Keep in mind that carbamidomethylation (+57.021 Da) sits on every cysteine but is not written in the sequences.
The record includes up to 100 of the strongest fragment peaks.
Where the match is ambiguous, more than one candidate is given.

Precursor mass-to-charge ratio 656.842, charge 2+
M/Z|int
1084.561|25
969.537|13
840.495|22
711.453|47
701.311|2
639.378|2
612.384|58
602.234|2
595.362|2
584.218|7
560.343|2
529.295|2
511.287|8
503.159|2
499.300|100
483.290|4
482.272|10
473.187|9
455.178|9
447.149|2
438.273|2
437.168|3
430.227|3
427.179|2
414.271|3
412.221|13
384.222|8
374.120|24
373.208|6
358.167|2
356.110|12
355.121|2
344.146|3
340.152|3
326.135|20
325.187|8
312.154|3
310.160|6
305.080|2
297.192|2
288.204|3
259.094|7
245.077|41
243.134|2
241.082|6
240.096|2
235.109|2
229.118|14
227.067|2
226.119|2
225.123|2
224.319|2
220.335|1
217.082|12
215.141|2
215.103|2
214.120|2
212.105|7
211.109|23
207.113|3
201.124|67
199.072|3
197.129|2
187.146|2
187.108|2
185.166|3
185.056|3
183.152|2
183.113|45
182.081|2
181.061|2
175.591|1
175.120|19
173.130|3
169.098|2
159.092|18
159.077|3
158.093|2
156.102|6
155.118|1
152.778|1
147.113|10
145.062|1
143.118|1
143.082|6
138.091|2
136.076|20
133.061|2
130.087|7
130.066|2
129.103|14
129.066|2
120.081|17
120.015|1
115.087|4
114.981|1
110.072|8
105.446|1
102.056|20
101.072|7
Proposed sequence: EVDEEVLPNLR (0.99)
Modified residues: none
Chemical formula: C56H93N15O21
Calculated monoisotopic mass: 1311.6670 Da
Intensity explained: 66%
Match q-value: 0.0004
Measured neutral mass: 1311.669 Da
Cleavage: one end was not made by the enzyme
Peak annotations:
175.120	y1
288.204	y2
499.300	y4
612.384	y5
711.453	y6
840.495	y7
969.537	y8
1084.561	y9
229.118	b2
344.146	b3
473.187	b4
602.234	b5
158.093	y1-NH3
482.272	y4-NH3
595.362	y5-NH3
211.109	b2-H2O
326.135	b3-H2O
455.178	b4-H2O
584.218	b5-H2O
102.056	a1
201.124	a2
187.108	int VD-CO
212.105	int PN
215.103	int VD
217.082	int DE-CO
227.067	int DE-H2O
241.082	int EE-H2O
245.077	int DE
259.094	int EE
325.187	int LPN
356.110	int DEE-H2O
374.120	int DEE
438.273	int LPNL

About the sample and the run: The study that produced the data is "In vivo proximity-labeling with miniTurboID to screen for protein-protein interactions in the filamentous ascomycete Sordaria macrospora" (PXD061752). Species: Sordaria macrospora. Conditions of this sample: material: mycelium, biotin affinity-enriched proteins; medium: Biomalt maize medium. Proteins were digested with trypsin. The spectra were recorded on Q Exactive HF. Peaks come from MaxQuant's processed lists, in which most multiply charged fragments are given as 1+.